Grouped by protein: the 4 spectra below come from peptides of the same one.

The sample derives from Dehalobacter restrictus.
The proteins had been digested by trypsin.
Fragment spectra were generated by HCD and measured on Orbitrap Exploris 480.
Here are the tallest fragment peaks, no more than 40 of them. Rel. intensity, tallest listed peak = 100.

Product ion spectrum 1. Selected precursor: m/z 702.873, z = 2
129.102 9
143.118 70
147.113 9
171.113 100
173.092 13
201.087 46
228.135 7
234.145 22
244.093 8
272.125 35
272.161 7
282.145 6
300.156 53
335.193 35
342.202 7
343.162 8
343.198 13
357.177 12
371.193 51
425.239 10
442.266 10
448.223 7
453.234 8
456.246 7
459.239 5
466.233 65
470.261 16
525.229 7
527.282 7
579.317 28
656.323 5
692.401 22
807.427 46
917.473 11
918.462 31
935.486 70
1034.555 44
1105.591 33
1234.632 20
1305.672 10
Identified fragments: 147.113: y1 +K; 234.145: y2 +S; 335.193: y3 +T; 466.233: y4 +M; 579.317: y5 +I; 692.401: y6 +L; 807.427: y7 +D; 935.486: y8 +Q; 1034.555: y9 +V; 1105.591: y10 +A; 1234.632: y11 +E; 1305.672: y12 +A; 171.113: b2 +VA; 300.156: b3 +E; 371.193: b4 +A; 470.261: b5 +V; 129.102: y1-H2O; 448.223: y4-H2O; 917.473: y8-H2O; 918.462: y8-NH3; 459.239: y8-H2O++; 282.145: b3-H2O; 143.118: a2; 272.161: a3; 343.198: a4; 442.266: a5; 173.092: internal AE-CO; 201.087: internal AE; 228.135: internal VQ; 244.093: internal QD; 272.125: internal AEA; 342.202: internal DLI; 343.162: internal VQD; 357.177: internal QDL; 456.246: internal VQDL
Proposed peptides:
* VAEAVQDLIMTSK (confidence 99%)

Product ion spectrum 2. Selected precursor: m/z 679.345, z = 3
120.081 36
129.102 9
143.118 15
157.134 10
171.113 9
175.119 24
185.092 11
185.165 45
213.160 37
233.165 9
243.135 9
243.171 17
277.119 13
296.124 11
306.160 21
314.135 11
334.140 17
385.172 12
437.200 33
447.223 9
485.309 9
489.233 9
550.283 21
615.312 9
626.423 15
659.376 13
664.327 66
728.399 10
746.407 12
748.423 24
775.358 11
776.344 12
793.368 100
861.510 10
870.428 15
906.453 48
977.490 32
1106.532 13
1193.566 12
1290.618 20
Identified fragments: 175.119: y1 +R; 306.160: y2 +M; 437.200: y3 +M; 550.283: y4 +L; 664.327: y5 +N; 793.368: y6 +E; 906.453: y7 +L; 977.490: y8 +A; 1106.532: y9 +E; 1193.566: y10 +S; 1290.618: y11 +P; 213.160: b2 +VL; 659.376: b6; 746.407: b7 +S; 775.358: y6-H2O; 776.344: y6-NH3; 728.399: b7-H2O; 185.165: a2; 143.118: internal GL-CO; 171.113: internal GL; 185.092: internal SP; 243.135: internal LE; 277.119: internal FE; 296.124: internal PSE-H2O; 314.135: internal PSE; 334.140: internal FEG; 385.172: internal PSEA; 447.223: internal LFEG; 120.081: imm. F
Proposed peptides:
* VLFEGLSPSEALENLMMR (confidence 99%)

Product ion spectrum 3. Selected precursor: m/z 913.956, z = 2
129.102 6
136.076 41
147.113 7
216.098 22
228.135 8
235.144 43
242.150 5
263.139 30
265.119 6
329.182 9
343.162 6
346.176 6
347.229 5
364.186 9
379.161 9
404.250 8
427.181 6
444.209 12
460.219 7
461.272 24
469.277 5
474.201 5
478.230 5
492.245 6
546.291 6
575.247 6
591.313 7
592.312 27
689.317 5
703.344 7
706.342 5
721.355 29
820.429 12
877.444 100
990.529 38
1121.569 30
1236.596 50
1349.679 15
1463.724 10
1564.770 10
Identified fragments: 147.113: y1 +K; 347.229: y3 +SL; 404.250: y4 +G; 461.272: y5 +G; 592.312: y6 +M; 721.355: y7 +E; 820.429: y8 +V; 877.444: y9 +G; 990.529: y10 +I; 1121.569: y11 +M; 1236.596: y12 +D; 1349.679: y13 +L; 1463.724: y14 +N; 1564.770: y15 +T; 263.139: b2 +VY; 364.186: b3 +T; 478.230: b4 +N; 591.313: b5 +L; 706.342: b6 +D; 129.102: y1-H2O; 703.344: y7-H2O; 346.176: b3-H2O; 460.219: b4-H2O; 689.317: b6-NH3; 235.144: a2; 216.098: internal TN; 228.135: internal NL; 265.119: internal YT; 329.182: internal TNL; 343.162: internal NLD; 379.161: internal YTN; 444.209: internal TNLD; 474.201: internal NLDM; 492.245: internal YTNL; 136.076: imm. Y
Proposed peptides:
* VYTNLDMIGVEMGGSLK (confidence 99%)

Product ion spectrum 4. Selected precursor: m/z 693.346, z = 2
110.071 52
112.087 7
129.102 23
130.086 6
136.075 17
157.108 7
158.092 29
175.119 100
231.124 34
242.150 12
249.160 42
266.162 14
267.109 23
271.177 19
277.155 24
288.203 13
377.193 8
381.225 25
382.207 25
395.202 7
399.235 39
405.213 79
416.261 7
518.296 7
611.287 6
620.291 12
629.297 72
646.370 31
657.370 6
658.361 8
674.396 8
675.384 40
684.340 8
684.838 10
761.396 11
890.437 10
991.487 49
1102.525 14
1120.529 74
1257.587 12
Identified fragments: 175.119: y1 +R; 646.370: y6; 761.396: y7 +D; 890.437: y8 +E; 991.487: y9 +T; 1120.529: y10 +E; 1257.587: y11 +H; 629.297: y11++; 266.162: b2 +KH; 395.202: b3 +E; 157.108: y1-H2O; 158.092: y1-NH3; 1102.525: y10-H2O; 620.291: y11-H2O++; 377.193: b3-H2O; 684.340: parent-H2O++; 684.838: parent-NH3++; 267.109: internal HE; 110.071: imm. H; 112.087: imm. R-NH3
Proposed peptides:
* KHETEDMGILGR (confidence 98%)

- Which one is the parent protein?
  Glycerol-3-phosphate dehydrogenase [NAD(P)+] (gpsA, A0A857DIT5).

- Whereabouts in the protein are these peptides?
  VAEAVQDLIMTSK (156-168), VYTNLDMIGVEMGGSLK (171-187), VLFEGLSPSEALENLMMR (305-322), KHETEDMGILGR (325-336).

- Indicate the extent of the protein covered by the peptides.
  They account for 60 of the protein's 336 residues (18%).